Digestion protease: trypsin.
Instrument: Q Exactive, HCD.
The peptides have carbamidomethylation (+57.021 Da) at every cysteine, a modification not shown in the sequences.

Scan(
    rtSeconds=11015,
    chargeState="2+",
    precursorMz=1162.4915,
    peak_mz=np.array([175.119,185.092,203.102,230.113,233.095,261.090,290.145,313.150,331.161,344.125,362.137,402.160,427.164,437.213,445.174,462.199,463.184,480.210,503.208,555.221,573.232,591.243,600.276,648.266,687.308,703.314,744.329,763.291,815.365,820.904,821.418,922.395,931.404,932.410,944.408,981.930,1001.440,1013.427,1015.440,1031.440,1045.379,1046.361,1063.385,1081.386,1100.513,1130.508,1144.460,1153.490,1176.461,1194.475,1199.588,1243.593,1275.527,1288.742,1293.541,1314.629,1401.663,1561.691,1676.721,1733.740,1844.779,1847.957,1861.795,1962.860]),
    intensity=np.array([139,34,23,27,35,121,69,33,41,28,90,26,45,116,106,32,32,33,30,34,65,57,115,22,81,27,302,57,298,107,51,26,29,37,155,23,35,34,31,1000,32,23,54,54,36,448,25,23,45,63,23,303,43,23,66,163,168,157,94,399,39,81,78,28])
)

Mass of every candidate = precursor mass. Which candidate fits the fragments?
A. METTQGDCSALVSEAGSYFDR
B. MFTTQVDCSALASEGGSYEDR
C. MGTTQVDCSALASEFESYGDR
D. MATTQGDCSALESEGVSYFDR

Option A, METTQGDCSALVSEAGSYFDR. Matches among the b and y ions: 29 for A, 3 for B, 2 for C and 5 for D.

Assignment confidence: 99%
Interpreted peaks:
  1031.440 y_9
  1130.508 y_10
  1733.740 y_16
  1243.593 y_11
  744.329 y_6
  815.365 y_7
  1401.663 y_13
  1314.629 y_12
  1561.691 y_14
  944.408 y_8
  175.119 y_1
  261.090 b_2
  437.213 y_3
  600.276 y_4
  445.174 b_4-H2O
  1676.721 y_15
  362.137 b_3
  687.308 y_5
  1861.795 y_17
  290.145 y_2
  1293.541 b_12
  573.232 b_5-H2O
  1194.475 b_11
  591.243 b_5
  763.291 b_7
  1081.386 b_10
  1063.385 b_10-H2O
  1176.461 b_11-H2O
  1275.527 b_12-H2O
  331.161 int TTQ
  1844.779 y_17-NH3
  233.095 a_2
  185.092 int TT-H2O
  1013.427 y_9-H2O
  313.150 int TTQ-H2O
  463.184 b_4
  931.404 y_17 2+
  1962.860 y_18
  344.125 b_3-H2O
  230.113 int TQ
  402.160 int TQGD
  922.395 y_17-H2O 2+
  203.102 int TT
  1153.490 precursor-H2O 2+
  981.930 y_18 2+
  648.266 b_6